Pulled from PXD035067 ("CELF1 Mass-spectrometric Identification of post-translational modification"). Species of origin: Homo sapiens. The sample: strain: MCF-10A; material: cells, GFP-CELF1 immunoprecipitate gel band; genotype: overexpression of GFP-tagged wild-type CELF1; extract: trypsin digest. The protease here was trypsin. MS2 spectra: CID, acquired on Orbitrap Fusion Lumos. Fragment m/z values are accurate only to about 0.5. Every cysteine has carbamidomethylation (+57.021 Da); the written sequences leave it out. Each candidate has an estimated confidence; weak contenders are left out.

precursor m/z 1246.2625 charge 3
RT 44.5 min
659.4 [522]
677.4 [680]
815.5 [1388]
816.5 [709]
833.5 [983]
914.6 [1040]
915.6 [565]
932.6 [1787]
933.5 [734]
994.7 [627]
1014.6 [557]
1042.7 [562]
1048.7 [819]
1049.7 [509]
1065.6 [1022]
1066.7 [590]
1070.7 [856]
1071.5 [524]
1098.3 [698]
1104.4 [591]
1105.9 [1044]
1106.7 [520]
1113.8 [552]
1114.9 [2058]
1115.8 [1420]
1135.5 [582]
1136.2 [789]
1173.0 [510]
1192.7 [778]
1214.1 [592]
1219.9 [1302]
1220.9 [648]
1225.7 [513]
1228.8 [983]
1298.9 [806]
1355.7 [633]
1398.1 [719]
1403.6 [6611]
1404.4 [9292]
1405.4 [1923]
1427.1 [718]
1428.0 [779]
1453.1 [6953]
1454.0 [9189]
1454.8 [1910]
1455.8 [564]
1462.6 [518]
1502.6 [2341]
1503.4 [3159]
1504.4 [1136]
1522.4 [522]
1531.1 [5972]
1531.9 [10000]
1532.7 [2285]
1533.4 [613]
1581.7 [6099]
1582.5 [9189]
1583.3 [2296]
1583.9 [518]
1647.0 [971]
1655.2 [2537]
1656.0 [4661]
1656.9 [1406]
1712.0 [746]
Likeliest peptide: GEELFTGVVPILVELDGDVNGHKFSVSGEGEGDATY
Assignment confidence: 0.90
Calculated mass: 3735.7792 Da
Precursor mass error: -3.6 ppm
Matched intensity: 32%
Bond coverage: 7 of 35
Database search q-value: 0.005
Protein's organism: Aequorea victoria
Order taken from the database: G1-L4, P10-D16, G17-Y36
Labelled peaks:
659.4 [522] b6-H2O
677.4 [680] b6
815.5 [1388] b8-H2O
816.5 [709] b8-H2O+i
833.5 [983] b8
914.6 [1040] b9-H2O
915.6 [565] b9-H2O+i
932.6 [1787] b9
933.5 [734] unknown
994.7 [627] unknown
1014.6 [557] unknown
1042.7 [562] unknown
1048.7 [819] unknown
1049.7 [509] unknown
1065.6 [1022] unknown
1066.7 [590] unknown
1070.7 [856] unknown
1071.5 [524] unknown
1098.3 [698] unknown
1104.4 [591] unknown
1105.9 [1044] unknown
1106.7 [520] unknown
1113.8 [552] unknown
1114.9 [2058] unknown
1115.8 [1420] unknown
1135.5 [582] unknown
1136.2 [789] unknown
1173.0 [510] unknown
1192.7 [778] unknown
1214.1 [592] unknown
1219.9 [1302] unknown
1220.9 [648] unknown
1225.7 [513] unknown
1228.8 [983] unknown
1298.9 [806] unknown
1355.7 [633] unknown
1398.1 [719] unknown
1403.6 [6611] y27^2
1404.4 [9292] unknown
1405.4 [1923] unknown
1427.1 [718] unknown
1428.0 [779] unknown
1453.1 [6953] y28^2
1454.0 [9189] unknown
1454.8 [1910] unknown
1455.8 [564] unknown
1462.6 [518] unknown
1502.6 [2341] y29^2
1503.4 [3159] unknown
1504.4 [1136] unknown
1522.4 [522] unknown
1531.1 [5972] y30^2
1531.9 [10000] unknown
1532.7 [2285] unknown
1533.4 [613] unknown
1581.7 [6099] y31^2
1582.5 [9189] unknown
1583.3 [2296] unknown
1583.9 [518] unknown
1647.0 [971] unknown
1655.2 [2537] y32^2
1656.0 [4661] unknown
1656.9 [1406] unknown
1712.0 [746] b16